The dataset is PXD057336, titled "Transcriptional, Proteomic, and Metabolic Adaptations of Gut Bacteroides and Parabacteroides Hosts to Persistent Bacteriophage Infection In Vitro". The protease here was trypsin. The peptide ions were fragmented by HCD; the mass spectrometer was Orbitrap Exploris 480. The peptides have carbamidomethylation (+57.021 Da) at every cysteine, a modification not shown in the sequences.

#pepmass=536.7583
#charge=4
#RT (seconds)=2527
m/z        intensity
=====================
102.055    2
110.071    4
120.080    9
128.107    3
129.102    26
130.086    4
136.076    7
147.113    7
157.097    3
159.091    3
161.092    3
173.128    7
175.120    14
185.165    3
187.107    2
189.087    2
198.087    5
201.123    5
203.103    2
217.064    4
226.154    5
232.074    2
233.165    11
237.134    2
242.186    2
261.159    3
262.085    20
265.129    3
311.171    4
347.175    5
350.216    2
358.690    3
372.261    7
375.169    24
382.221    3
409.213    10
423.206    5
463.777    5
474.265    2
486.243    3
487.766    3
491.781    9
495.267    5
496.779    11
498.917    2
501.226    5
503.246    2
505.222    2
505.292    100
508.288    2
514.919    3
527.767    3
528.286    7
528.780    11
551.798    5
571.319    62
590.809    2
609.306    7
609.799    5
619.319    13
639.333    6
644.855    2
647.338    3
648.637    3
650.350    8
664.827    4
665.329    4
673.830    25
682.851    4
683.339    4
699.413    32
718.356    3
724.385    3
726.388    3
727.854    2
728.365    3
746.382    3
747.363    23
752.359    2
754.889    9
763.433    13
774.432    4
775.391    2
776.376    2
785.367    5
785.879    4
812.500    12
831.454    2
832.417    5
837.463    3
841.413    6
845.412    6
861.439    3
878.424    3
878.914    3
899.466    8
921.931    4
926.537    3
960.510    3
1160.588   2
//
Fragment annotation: 147.113: y1, 647.338: y6, 775.391: y7, 503.246: y9^2+, 727.854: y13^2+, 785.367: y14^2+, 878.424: y15^2+, 921.931: y16^2+, 648.637: y17^3+, 201.123: b2, 129.102: y1-H2O, 130.086: y1-NH3, 187.107: y2-NH3, 776.376: y14-H2O^2+, 173.128: a2, 102.055: immonium E, 136.076: immonium Y, 159.091: immonium W
Proposed peptides: {"VTTSWDGKTYETQADKEGK": 0.90}
PTMs: none | Calculated monoisotopic mass: 2143.0069 Da | Error: -1.3 ppm | Bond coverage: 9 of 18 | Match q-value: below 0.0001 | Observed mass: 2143.004 Da
Probably mixed in: M[Oxidation]NIKPLADR/2 at m/z 537.29, with 175.120: y1, 262.085: b2, 375.169: b3, 474.265: y4, 571.319: y5, 699.413: y6, 812.500: y7, 899.466: b8, 926.537: y8